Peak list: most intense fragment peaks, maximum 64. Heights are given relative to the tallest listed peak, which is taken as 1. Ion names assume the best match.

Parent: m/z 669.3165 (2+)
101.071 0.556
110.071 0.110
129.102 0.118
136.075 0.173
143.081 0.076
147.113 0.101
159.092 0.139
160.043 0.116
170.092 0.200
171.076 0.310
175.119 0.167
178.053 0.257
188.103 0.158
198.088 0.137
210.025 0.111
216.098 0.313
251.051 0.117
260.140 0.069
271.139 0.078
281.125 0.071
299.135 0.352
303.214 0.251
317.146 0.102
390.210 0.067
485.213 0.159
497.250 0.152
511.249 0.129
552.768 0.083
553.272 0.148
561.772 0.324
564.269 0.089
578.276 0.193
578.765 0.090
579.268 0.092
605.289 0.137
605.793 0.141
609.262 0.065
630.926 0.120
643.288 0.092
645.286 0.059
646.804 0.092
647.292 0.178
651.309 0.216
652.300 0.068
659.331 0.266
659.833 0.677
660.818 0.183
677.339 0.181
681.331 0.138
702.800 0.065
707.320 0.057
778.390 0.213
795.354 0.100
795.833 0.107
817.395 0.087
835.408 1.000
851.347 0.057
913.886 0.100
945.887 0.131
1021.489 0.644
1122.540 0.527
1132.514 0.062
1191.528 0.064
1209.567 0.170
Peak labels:
101.071 → a1
129.102 → y1-H2O
147.113 → y1
159.092 → Imm-W
188.103 → a2
198.088 → b2-H2O
216.098 → b2
299.135 → b3-H2O
303.214 → y2
317.146 → b3
485.213 → b4-H2O
511.249 → y8++
552.768 → y9-H2O++
561.772 → y9++
578.276 → y4
605.289 → y10++
605.793 → y10++ isotope
643.288 → b6-H2O
659.331 → y5-H2O
677.339 → y5
778.390 → y6
817.395 → y7-H2O
835.408 → y7
1021.489 → y8
1122.540 → y9
1191.528 → b10
1209.567 → y10
Plausible peptides:
#1 (cam)-ASTWGTVC(cam)DRK (prob. 0.90)
Calculated monoisotopic mass: 1336.6194 Da | Precursor error: -0.7 ppm | Share of listed intensity explained: 57% | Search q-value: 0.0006 | Protein match: Lysyl oxidase homolog 3 (LOXL3, P58215) | Protein positions: 325-335 | Precursor neutral mass: 1336.618 Da

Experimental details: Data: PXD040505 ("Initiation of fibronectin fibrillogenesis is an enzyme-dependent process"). organism=Homo sapiens. The study asks whether fibronectin fibril formation starts with an enzyme-dependent step before force transmission, namely fibronectin oxidation by lysyl oxidase family members. Mass spectrometry was used to detect oxidation of lysine residues on fibronectin. Cleaved with trypsin. Acquired with HCD fragmentation.